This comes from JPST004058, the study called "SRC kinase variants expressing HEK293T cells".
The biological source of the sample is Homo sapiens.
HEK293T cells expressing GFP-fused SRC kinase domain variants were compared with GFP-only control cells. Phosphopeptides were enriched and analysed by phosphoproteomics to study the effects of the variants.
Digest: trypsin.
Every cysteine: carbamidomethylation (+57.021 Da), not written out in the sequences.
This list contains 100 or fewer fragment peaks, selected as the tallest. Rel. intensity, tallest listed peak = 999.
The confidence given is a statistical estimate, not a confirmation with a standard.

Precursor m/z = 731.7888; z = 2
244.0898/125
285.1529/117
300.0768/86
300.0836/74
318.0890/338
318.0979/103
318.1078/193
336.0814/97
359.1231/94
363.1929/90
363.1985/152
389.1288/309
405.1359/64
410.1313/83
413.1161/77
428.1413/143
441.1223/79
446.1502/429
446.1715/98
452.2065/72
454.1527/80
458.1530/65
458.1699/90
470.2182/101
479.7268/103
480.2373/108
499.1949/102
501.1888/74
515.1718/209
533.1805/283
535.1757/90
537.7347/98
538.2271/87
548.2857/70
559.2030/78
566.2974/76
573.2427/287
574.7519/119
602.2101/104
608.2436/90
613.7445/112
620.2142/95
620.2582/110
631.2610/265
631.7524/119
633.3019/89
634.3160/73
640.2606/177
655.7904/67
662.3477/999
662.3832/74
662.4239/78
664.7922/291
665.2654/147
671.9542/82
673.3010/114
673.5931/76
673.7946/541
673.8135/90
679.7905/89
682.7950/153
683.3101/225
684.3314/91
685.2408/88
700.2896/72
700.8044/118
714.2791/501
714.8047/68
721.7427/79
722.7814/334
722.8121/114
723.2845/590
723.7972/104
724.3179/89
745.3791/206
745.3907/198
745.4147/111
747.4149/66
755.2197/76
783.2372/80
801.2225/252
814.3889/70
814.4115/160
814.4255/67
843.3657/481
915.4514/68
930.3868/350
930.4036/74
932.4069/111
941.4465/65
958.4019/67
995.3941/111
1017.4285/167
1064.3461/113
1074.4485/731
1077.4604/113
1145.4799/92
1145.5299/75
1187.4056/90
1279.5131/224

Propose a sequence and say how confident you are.
DSDAGSST(ph)PTTSTR - 99%

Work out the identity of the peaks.
363.20,y3
662.35,y6
843.37,y7
930.39,y8
1017.43,y9
1074.45,y10
537.73,y10++
1145.48,y11
573.24,y11++
318.09,b3
389.13,b4
446.15,b5
533.18,b6
620.21,b7
801.22,b8
1187.41,b12
745.38,y7-H3PO4
665.27,y13-H2O++
300.08,b3-H2O
428.14,b5-H2O
515.17,b6-H2O
602.21,b7-H2O
682.80,p-H3PO4++
722.78,p-H2O++
723.28,p-NH3++
244.09,DAG internal

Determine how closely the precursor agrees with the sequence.
Compared with the calculated m/z (731.7883), the error amounts to +0.7 ppm.

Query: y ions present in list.
y3, y6, y7, y8, y9, y10 and y11.

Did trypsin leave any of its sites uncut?
None present.

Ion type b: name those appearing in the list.
b3, b4, b5, b6, b7, b8 and b12.